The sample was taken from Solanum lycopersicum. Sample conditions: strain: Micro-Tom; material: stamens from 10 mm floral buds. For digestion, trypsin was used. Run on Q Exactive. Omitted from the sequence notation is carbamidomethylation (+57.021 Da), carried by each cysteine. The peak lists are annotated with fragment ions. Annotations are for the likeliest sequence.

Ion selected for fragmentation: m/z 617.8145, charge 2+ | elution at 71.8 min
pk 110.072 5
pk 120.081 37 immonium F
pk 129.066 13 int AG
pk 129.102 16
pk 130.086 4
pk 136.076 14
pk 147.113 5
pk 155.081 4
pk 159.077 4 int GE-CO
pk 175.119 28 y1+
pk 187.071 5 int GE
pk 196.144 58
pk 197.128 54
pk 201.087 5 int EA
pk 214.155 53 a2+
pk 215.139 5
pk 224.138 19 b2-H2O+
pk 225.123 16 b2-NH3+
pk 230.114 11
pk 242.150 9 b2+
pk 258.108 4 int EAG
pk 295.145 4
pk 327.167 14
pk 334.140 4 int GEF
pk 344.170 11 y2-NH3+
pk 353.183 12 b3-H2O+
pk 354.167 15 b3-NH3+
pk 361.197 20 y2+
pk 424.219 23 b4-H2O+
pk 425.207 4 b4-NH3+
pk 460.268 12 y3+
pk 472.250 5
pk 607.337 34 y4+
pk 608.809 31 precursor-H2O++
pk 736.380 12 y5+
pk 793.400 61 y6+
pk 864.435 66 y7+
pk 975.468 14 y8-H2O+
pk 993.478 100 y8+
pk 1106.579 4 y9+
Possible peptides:
- QIEAGEFVWR (99%)
PTMs: none
Calculated monoisotopic mass: 1233.6142 Da
Bond coverage: 9 of 9
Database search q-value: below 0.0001
Observed mass: 1233.614 Da